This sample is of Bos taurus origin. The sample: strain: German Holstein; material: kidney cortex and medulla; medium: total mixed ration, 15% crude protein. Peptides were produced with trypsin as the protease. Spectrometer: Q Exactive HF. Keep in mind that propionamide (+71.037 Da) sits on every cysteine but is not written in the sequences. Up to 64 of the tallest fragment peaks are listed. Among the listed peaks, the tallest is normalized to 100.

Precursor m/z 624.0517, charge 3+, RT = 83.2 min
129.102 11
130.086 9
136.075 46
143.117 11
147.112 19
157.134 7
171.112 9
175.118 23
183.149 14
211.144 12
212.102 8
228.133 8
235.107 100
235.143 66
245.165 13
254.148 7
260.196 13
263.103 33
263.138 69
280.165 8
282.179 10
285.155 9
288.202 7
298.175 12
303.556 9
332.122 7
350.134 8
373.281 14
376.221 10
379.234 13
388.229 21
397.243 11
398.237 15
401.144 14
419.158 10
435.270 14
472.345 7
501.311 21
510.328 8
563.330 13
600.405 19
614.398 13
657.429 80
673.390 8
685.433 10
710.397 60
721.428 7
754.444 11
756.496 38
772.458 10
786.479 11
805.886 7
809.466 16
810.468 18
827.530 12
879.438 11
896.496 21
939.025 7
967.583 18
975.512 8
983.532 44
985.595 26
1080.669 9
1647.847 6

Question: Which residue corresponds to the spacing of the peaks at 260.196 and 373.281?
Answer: With a residue mass of 113.084, leucine or isoleucine (L/I) matches the gap of 113.085.

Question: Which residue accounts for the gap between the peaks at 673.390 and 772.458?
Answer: Between the peaks lies a gap of 99.068, matching valine (V), for which the residue mass is 99.068.

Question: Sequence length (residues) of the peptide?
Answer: Number of residues: 19.

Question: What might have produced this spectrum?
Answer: YVLPLSVLGTAVGGAVLLK, 0.99

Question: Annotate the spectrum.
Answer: 147.112 is y1+ +K, 260.196 is y2+ +L, 373.281 is y3+ +L, 472.345 is y4+ +V, 600.405 is y6+ +GA, 657.429 is y7+ +G, 756.496 is y8+ +V, 827.530 is y9+ +A, 985.595 is y11+ +GT, 263.138 is b2+ +YV, 376.221 is b3+ +L, 673.390 is b6+ +PLS, 772.458 is b7+ +V, 129.102 is y1-H2O+, 130.086 is y1-NH3+, 967.583 is y11-H2O+, 1080.669 is y12-H2O+, 754.444 is b7-H2O+, 235.143 is a2+, 143.117 is int(LG-CO), 171.112 is int(LG), 183.149 is int(LP-CO), 211.144 is int(LP), 228.133 is int(AVG), 280.165 is int(PLS-H2O), 285.155 is int(AVGG), 298.175 is int(PLS), 397.243 is int(PLSV), 510.328 is int(PLSVL), 136.075 is Y immonium
Probable second peptide in the scan: DFSSVFQFLR (2+), giving 175.118 is y1+, 263.103 is b2+, 288.202 is y2+, 350.134 is b3+, 435.270 is y3+, 563.330 is y4+, 710.397 is y5+, 809.466 is y6+, 896.496 is y7+, 983.532 is y8+